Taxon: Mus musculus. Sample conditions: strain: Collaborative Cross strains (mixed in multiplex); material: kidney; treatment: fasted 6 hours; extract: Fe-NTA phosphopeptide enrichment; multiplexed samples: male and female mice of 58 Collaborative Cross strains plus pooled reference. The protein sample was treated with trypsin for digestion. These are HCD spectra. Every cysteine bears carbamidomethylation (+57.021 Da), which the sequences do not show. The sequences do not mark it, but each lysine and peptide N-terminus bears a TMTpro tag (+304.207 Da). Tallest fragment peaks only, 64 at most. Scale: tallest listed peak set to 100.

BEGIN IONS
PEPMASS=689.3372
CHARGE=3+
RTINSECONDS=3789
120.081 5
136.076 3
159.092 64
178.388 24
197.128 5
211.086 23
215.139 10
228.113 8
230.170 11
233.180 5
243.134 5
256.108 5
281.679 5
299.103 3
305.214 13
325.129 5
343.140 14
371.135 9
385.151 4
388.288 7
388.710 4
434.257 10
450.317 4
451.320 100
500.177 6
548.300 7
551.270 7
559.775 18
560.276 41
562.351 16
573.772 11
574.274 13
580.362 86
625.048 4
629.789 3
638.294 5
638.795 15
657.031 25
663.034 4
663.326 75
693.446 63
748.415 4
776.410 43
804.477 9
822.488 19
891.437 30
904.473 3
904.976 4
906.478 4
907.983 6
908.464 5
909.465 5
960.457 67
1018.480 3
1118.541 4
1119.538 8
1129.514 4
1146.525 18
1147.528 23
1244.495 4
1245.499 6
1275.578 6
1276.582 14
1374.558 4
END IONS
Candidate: ENDLDS(ph)WELEK
Estimated confidence: 99%
Mods: phosphorylation on S6
Molecular formula: C75[13C]14H139N16[15N]4O33P
Monoisotopic mass: 2064.9902 Da
Precursor error: -0.2 ppm
Share of listed intensity explained: 61%
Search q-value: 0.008
Source protein: C2 domain-containing protein 2 (C2cd2, E9Q3C1)
Protein's organism: Mus musculus
Marked peaks: y1 +K (451.320); y2 +E (580.362); y3 +L (693.446); y4 +E (822.488); b1 +E (434.257); b2 +N (548.300); b3 +D (663.326); b4 +L (776.410); b5 +D (891.437); y2-H2O (562.351); y2-H2O^2+ (281.679); y4-H2O (804.477); b6-H3PO4 (960.457); b8-H3PO4 (1275.578); a4 (748.415); int. EL-CO (215.139); int. EL (243.134); W immonium (159.092); cleaved tag (305.214)